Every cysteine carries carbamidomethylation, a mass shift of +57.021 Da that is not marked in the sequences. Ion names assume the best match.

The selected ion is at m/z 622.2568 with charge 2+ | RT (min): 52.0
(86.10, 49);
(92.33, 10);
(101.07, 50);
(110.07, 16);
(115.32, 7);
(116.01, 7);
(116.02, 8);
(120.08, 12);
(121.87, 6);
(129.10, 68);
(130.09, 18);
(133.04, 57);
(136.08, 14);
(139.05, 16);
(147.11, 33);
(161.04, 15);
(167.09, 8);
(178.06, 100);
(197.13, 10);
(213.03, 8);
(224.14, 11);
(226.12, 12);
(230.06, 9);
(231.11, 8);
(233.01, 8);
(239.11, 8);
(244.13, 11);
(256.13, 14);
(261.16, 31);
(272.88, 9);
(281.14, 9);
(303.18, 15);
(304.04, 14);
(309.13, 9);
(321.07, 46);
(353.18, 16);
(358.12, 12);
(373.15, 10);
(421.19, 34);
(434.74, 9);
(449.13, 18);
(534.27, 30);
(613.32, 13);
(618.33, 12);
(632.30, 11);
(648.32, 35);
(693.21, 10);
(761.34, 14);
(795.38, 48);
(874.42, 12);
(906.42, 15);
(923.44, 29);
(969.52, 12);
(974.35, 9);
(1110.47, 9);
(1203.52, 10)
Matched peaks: y1 +K 147.11, y2 +N 261.16, y3 +C 421.19, y4 +L 534.27, y5 +N 648.32, y6 +F 795.38, y7 +Q 923.44, b2 +CC 321.07, b3 +Q 449.13, y1-H2O 129.10, y1-NH3 130.09, y2-NH3 244.13, y7-NH3 906.42, b5-NH3 693.21, a1 133.04, imm. L/I 86.10, imm. Q 101.07, imm. F 120.08
Candidate peptides:
#1 CCQFNLCNK - almost certain
Mods: only the fixed ones | Calculated monoisotopic mass: 1242.4944 Da | Explained intensity: 54% | From protein: CD59A glycoprotein (Cd59a, O55186) | Protein positions: 87-95 | Order not shown by the fragments: none

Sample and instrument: In terms of species, the sample is from Mus musculus. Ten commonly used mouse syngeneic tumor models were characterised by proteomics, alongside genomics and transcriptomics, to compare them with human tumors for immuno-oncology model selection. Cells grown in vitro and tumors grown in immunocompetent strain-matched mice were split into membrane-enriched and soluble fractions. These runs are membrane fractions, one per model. Conditions of this sample: strain: A20; tumor type: B cell lymphoma; extract: membrane-enriched fraction. The digesting enzyme was trypsin. Instrument = Q Exactive; fragmentation = HCD.